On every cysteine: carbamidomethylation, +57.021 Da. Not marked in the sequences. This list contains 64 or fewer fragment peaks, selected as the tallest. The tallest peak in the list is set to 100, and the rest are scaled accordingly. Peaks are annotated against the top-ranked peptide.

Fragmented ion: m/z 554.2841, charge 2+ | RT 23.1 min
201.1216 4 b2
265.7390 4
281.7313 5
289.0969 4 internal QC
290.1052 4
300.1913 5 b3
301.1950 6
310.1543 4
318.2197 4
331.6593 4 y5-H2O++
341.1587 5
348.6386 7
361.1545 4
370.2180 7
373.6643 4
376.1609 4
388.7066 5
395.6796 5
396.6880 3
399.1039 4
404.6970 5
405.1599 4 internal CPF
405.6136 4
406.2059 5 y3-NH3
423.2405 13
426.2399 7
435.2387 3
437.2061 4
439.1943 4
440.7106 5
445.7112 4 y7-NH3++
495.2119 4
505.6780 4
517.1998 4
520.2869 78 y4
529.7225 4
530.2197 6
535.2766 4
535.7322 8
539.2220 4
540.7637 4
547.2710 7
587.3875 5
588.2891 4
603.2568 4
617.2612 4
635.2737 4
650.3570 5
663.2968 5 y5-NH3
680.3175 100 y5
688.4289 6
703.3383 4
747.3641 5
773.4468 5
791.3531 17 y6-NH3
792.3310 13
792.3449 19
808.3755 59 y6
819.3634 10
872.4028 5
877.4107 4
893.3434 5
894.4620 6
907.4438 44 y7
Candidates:
1) SLVQCPFTR: 99%
Elemental formula: C48H78N14O14S | Calculated monoisotopic mass: 1106.5543 Da | Error: -0.6 ppm | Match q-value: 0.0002 | From protein: Ectonucleotide pyrophosphatase/phosphodiesterase 1 (ENPP1, A0AC11C3U3) | Position in protein: 610-618 | Taxon: Ovis aries

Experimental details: The origin of the sample is Ovis aries. The digestion used trypsin. Instrument | timsTOF Pro.